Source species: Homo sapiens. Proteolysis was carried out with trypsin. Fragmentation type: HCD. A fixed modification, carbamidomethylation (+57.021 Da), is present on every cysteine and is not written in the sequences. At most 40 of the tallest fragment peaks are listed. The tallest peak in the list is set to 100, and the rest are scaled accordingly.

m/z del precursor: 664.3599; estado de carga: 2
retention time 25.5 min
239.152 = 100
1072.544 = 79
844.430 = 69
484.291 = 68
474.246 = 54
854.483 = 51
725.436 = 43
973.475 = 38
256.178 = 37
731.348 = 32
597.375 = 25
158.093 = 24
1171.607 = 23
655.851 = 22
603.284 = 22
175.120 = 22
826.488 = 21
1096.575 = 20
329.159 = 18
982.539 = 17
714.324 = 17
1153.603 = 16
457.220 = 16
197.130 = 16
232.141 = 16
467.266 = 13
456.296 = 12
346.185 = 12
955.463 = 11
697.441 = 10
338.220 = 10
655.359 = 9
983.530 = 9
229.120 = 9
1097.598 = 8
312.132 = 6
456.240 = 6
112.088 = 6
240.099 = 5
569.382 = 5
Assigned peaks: 175.120 [y1] | 232.141 [y2] | 346.185 [y3] | 474.246 [y4] | 603.284 [y5] | 731.348 [y6] | 844.430 [y7] | 973.475 [y8] | 1072.544 [y9] | 256.178 [b2] | 484.291 [b4] | 597.375 [b5] | 725.436 [b6] | 854.483 [b7] | 982.539 [b8] | 1096.575 [b9] | 1153.603 [b10] | 158.093 [y1-NH3] | 329.159 [y3-NH3] | 457.220 [y4-NH3] | 714.324 [y6-NH3] | 955.463 [y8-H2O] | 239.152 [b2-NH3] | 338.220 [b3-NH3] | 467.266 [b4-NH3] | 456.296 [a4] | 569.382 [a5] | 697.441 [a6] | 826.488 [a7] | 655.359 [precursor-H2O++] | 655.851 [precursor-NH3++] | 229.120 [int(VE)] | 112.088 [imm(R-NH3)]
Putative peptide: VRVELQEQNGR
Confidence: very strong, 99%
Also possible: none found
Modifications: none
Elemental formula: C54H94N20O19
Error: +3.6 ppm
Matched intensity: 93%
Bonds covered: 9 of 10
Species: Homo sapiens